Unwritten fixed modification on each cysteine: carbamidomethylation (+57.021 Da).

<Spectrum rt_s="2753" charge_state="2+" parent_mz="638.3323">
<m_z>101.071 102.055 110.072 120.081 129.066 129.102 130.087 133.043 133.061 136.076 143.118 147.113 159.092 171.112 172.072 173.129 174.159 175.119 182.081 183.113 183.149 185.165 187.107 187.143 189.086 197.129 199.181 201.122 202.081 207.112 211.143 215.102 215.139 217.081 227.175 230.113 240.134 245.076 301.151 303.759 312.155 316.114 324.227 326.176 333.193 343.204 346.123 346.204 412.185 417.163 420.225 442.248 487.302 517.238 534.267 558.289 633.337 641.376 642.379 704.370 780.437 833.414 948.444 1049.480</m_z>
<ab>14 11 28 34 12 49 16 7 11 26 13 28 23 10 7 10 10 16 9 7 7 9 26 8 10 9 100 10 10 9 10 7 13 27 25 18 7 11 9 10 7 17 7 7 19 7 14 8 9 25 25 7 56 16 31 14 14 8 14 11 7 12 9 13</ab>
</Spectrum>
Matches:
#1 ILTDEAVNSWK (0.99)
Modified residues: none; Molecular formula: C57H90N14O19; Mass error: -0.5 ppm; Explained intensity: 44%; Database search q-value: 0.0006; Protein: Probable ubiquitin carboxyl-terminal hydrolase FAF (faf, P55824); Position in protein: 171-181; Taxon: Drosophila melanogaster; Observed mass: 1274.650 Da
Marked peaks:
| m/z | ion |
|---|---|
| 147.11 | y1 |
| 333.19 | y2 |
| 420.23 | y3 |
| 534.27 | y4 |
| 633.34 | y5 |
| 704.37 | y6 |
| 833.41 | y7 |
| 948.44 | y8 |
| 227.18 | b2 |
| 129.10 | y1-18 |
| 130.09 | y1-17 |
| 517.24 | y4-17 |
| 199.18 | a2 |
| 301.15 | int(VNS) |
| 316.11 | int(DEA) |
| 346.12 | int(TDE) |
| 417.16 | int(TDEA) |
| 102.06 | imm. E |
| 159.09 | imm. W |

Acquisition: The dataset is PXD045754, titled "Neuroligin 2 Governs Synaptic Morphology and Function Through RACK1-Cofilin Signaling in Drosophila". Source species: Drosophila melanogaster. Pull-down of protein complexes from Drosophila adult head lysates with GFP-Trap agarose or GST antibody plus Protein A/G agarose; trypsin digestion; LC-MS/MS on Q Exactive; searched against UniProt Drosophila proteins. Experimental condition: extract: affinity pull-down. The protein sample was treated with trypsin for digestion. Acquired on Q Exactive with HCD.